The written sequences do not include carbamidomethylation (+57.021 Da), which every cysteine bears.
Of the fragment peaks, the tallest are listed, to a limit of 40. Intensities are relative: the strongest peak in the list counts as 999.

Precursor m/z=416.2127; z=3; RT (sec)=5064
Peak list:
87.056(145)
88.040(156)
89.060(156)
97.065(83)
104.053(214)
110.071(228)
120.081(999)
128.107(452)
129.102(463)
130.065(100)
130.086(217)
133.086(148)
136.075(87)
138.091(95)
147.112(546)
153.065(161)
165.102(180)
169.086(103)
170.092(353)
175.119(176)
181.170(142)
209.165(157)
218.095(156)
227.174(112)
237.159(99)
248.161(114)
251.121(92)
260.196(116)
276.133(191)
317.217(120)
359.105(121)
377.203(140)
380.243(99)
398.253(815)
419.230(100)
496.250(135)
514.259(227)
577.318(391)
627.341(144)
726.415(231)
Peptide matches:
  NMFQVIHTEK [0.99]
Modifications: none
Elemental formula: C55H87N15O16S
Precursor error: -1.1 ppm
Matched intensity: 45%
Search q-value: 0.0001
Protein match: Ras GTPase-activating protein 2 (Rasa2, P58069)
Organism: Mus musculus
Residues whose order the peaks leave open: N1-Q4, T8-E9
Interpreted peaks: 87.06: a1, 104.05: Imm-M, 110.07: Imm-H, 120.08: Imm-F, 129.10: y1-H2O, 130.09: y1-NH3, 147.11: y1, 218.10: a2, 377.20: y3, 419.23: y7-NH3++, 496.25: y4-H2O, 514.26: y4, 627.34: y5, 726.42: y6

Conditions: Sample source (organism): Mus musculus. Sample details: material: whole brain lysate immunoprecipitate; treatment: anti-Gαo IP, GTPγS; dose: 100 µM nucleotide; extract: gel plug in-gel tryptic digest. Digestion enzyme: trypsin. Instrument: Q Exactive Plus.